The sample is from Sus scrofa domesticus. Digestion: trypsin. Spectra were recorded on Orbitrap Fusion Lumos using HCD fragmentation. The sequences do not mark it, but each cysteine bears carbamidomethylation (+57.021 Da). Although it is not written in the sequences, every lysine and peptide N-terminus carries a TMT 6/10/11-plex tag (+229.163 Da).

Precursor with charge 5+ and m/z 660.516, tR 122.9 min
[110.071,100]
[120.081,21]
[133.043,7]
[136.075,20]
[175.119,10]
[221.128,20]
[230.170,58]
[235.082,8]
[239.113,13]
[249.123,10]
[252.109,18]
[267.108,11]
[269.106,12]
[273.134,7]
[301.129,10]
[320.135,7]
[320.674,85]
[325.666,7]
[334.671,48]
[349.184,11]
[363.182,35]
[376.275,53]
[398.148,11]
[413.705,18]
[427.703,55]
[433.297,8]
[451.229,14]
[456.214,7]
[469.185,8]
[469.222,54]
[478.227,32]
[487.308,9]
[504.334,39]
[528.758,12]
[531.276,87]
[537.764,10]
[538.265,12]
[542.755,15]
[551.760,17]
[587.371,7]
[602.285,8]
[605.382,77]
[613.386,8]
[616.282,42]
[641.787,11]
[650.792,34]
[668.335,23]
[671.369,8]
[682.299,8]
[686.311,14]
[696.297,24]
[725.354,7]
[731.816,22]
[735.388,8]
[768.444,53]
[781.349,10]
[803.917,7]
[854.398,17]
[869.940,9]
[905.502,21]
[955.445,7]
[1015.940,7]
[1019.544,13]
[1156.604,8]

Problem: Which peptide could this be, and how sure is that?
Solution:
* WDHGETFECAVMHEALHNHYTQK (confident, 99%)

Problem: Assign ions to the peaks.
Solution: 110.071 -> H immonium | 120.081 -> F immonium | 133.043 -> C(cam) immonium | 136.075 -> Y immonium | 221.128 -> int(TF-CO) | 230.170 -> cleaved tag | 239.113 -> int(HE-CO) | 249.123 -> int(TF) | 252.109 -> int(HN) | 267.108 -> int(HE) | 269.106 -> int(MH) | 273.134 -> int(HY-CO) | 301.129 -> int(HY) | 325.666 -> b_3-H2O++ | 334.671 -> b_3++ | 363.182 -> b_4++ | 376.275 -> y_1 | 398.148 -> int(MHE) | 427.703 -> b_5++ | 451.229 -> int(HEAL) | 469.185 -> int(MHEA) | 469.222 -> b_6-H2O++ | 478.227 -> b_6++ | 487.308 -> y_2-NH3 | 504.334 -> y_2 | 531.276 -> b_2 | 542.755 -> b_7-H2O++ | 551.760 -> b_7++ | 587.371 -> y_3-H2O | 605.382 -> y_3 | 616.282 -> b_8++ | 668.335 -> b_3 | 696.297 -> b_9++ | 725.354 -> b_4 | 731.816 -> b_10++ | 735.388 -> y_10++ | 768.444 -> y_4 | 781.349 -> b_11++ | 803.917 -> y_11++ | 854.398 -> b_5 | 905.502 -> y_5 | 955.445 -> b_6 | 1019.544 -> y_6 | 1156.604 -> y_7

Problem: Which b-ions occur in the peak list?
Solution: b2, b3, b4, b5, b6, b7, b8, b9, b10 and b11.

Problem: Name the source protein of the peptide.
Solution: Ig-like domain-containing protein (A0A4X1U066), residues 368 to 390 (other genes whose proteins hold it: 6).

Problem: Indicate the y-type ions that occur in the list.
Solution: y1, y2, y3, y4, y5, y6, y7, y10 and y11.